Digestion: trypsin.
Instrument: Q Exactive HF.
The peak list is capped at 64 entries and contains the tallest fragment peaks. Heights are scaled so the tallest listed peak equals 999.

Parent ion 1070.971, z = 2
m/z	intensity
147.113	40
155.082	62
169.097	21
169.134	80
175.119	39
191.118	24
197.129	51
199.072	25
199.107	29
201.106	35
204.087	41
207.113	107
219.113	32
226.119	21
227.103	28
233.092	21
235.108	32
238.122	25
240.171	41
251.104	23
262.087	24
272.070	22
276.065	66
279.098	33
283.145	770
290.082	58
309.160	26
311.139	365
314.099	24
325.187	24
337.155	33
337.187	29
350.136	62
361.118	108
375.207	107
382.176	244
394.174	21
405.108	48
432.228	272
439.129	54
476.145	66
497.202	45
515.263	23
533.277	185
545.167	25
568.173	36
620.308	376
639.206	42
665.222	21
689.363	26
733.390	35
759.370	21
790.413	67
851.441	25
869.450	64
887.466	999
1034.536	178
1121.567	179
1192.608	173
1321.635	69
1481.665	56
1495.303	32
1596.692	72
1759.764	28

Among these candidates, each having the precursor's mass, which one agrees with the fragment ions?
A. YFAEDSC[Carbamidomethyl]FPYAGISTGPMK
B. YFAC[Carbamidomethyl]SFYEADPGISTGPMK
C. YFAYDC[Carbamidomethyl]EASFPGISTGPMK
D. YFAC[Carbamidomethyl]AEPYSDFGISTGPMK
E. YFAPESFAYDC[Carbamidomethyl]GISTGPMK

YFAYDC[Carbamidomethyl]EASFPGISTGPMK, option C.

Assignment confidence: secure, 99%
Annotated peaks:
m/z 147.11: y1
m/z 155.08: int PG
m/z 191.12: int FA-CO
m/z 207.11: int AY-CO
m/z 219.11: int FA
m/z 235.11: int AY
m/z 251.10: int YD-CO
m/z 262.09: int C[Carbamidomethyl]E-CO
m/z 272.07: int C[Carbamidomethyl]E-H2O
m/z 276.07: int DC[Carbamidomethyl]
m/z 279.10: int YD
m/z 283.15: a2
m/z 290.08: int C[Carbamidomethyl]E
m/z 311.14: b2
m/z 350.14: int AYD
m/z 361.12: int C[Carbamidomethyl]EA
m/z 375.21: y3
m/z 382.18: b3
m/z 405.11: int DC[Carbamidomethyl]E
m/z 432.23: y4
m/z 439.13: int YDC[Carbamidomethyl]
m/z 476.15: int DC[Carbamidomethyl]EA
m/z 497.20: int FAYD
m/z 515.26: y5-H2O
m/z 533.28: y5
m/z 568.17: int YDC[Carbamidomethyl]E
m/z 620.31: y6
m/z 733.39: y7
m/z 790.41: y8
m/z 869.45: y9-H2O
m/z 887.47: y9
m/z 1034.54: y10
m/z 1121.57: y11
m/z 1192.61: y12
m/z 1321.64: y13
m/z 1481.67: y14
m/z 1596.69: y15
m/z 1759.76: y16